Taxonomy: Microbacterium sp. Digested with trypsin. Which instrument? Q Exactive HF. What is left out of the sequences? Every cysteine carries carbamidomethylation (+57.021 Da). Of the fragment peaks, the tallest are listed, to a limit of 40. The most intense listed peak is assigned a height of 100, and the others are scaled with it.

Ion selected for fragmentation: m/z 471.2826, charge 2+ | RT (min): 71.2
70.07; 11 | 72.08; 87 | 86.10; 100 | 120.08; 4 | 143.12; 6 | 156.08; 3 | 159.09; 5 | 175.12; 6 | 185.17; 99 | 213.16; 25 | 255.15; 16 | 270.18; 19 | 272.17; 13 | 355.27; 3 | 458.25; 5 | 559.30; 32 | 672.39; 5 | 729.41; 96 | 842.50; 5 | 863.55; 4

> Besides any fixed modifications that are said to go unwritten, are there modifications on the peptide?
No modifications to list.

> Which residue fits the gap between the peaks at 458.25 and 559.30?
The residue matching the gap of 101.05 is threonine (T), residue mass 101.05.

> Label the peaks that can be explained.
ion	m/z
imm(P)	70.07
imm(V)	72.08
imm(L/I)	86.10
imm(W)	159.09
y1	175.12
a2	185.17
b2	213.16
y2-17	255.15
b3	270.18
y2	272.17
y3	458.25
y4	559.30
y5	672.39
y6	729.41

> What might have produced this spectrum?
VLGITWPR, firm